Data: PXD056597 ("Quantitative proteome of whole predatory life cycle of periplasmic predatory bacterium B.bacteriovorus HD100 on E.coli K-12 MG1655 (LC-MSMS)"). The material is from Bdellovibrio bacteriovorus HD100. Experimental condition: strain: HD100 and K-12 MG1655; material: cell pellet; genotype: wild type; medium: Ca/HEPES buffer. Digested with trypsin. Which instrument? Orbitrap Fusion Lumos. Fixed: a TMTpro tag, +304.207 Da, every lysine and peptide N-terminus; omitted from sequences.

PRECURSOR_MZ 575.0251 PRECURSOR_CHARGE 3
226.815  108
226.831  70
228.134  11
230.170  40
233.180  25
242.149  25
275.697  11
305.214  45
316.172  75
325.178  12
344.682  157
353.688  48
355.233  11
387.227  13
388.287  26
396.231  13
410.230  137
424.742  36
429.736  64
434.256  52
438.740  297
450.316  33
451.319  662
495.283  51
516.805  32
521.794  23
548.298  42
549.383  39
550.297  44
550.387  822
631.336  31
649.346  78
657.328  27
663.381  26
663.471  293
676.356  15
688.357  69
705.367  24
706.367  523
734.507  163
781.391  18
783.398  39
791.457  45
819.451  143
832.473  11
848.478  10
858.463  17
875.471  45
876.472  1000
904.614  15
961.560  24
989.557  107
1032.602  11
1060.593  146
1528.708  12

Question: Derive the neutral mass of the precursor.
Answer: Computed: 1722.053 Da. Method: (m/z − 1.00728) × 3.

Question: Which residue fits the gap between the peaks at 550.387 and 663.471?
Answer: The separation is 113.084, consistent with leucine or isoleucine (L/I) at residue mass 113.084.

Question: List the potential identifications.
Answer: EGGTGLGLAIVK (0.99)

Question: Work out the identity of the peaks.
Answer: 451.319 = y1, 550.387 = y2, 275.697 = y2^2+, 663.471 = y3, 734.507 = y4, 904.614 = y6, 434.256 = b1, 548.298 = b3, 649.346 = b4, 706.367 = b5, 819.451 = b6, 876.472 = b7, 989.557 = b8, 1060.593 = b9, 631.336 = b4-H2O, 688.357 = b5-H2O, 858.463 = b7-H2O, 791.457 = a6, 848.478 = a7, 961.560 = a8, 1032.602 = a9, 228.134 = internal GLG, 242.149 = internal GLA, 355.233 = internal LGLA, 305.214 = cleaved tag

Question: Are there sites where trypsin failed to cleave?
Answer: None present.